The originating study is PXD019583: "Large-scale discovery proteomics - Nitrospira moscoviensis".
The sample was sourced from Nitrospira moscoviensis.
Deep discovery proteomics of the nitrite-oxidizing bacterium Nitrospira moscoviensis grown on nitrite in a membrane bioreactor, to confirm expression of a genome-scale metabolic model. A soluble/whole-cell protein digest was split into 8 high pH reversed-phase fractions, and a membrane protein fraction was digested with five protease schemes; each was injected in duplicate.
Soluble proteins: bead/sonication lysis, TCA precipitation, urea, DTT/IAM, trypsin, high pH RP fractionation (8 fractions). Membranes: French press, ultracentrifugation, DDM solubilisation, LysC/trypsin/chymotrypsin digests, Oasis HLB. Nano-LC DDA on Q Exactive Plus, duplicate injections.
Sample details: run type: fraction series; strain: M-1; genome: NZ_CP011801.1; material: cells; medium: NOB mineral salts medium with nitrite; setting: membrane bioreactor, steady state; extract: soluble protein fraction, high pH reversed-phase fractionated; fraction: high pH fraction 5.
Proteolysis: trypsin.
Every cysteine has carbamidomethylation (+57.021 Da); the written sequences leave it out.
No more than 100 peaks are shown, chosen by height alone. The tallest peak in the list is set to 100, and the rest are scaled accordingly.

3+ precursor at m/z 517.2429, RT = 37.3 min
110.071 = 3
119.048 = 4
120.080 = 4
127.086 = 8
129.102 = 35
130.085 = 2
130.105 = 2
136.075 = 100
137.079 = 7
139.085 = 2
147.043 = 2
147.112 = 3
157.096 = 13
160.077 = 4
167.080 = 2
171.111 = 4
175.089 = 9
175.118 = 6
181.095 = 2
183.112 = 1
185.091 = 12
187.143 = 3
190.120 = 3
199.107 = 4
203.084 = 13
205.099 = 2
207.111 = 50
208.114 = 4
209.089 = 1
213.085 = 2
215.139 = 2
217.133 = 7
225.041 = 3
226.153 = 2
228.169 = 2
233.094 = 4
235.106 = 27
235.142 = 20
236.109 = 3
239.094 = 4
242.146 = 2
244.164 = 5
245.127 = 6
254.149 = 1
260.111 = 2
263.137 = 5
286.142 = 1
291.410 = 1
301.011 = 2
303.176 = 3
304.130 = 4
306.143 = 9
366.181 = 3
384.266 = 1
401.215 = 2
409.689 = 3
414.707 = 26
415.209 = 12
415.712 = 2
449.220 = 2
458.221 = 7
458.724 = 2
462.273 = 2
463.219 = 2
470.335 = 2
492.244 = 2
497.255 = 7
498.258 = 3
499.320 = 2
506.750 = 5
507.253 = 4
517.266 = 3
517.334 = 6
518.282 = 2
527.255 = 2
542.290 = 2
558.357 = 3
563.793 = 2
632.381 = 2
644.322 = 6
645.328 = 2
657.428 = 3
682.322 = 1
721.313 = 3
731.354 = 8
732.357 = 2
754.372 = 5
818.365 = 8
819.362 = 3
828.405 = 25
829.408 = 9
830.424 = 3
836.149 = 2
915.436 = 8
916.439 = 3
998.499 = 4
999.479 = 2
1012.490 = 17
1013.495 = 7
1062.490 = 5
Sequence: AYAMTPSPSFGHQR
Assignment confidence: 99%
Other contenders: -
Formula: C68H100N20O20S; Calculated monoisotopic mass: 1548.7143 Da; Intensity explained: 68%; Stretches of unproven order: A1-Y2, M4-T5, G11-H12
Interpreted peaks:
110.071	imm(H)
120.080	imm(F)
136.075	imm(Y)
137.079	imm(Y) 13C
157.096	internal PS-CO
167.080	internal PS-H2O
171.111	internal TP-CO
175.089	internal AM-CO
175.118	y1
181.095	internal TP-H2O
185.091	internal PS
199.107	internal TP
203.084	internal AM
205.099	internal MT-CO
207.111	a2
208.114	a2 13C
233.094	internal MT
235.106	b2
236.109	b2 13C
303.176	y2
304.130	internal AMT
306.143	b3
366.181	y6++
414.707	y7++
415.209	y7++ 13C
415.712	y7++ 13C2
449.220	y8-H2O++
458.221	y8++
458.724	y8++ 13C
497.255	y4
498.258	y4 13C
506.750	y9++
507.253	y9++ 13C
644.322	y5
645.328	y5 13C
731.354	y6
732.357	y6 13C
828.405	y7
829.408	y7 13C
915.436	y8
916.439	y8 13C
1012.490	y9
1013.495	y9 13C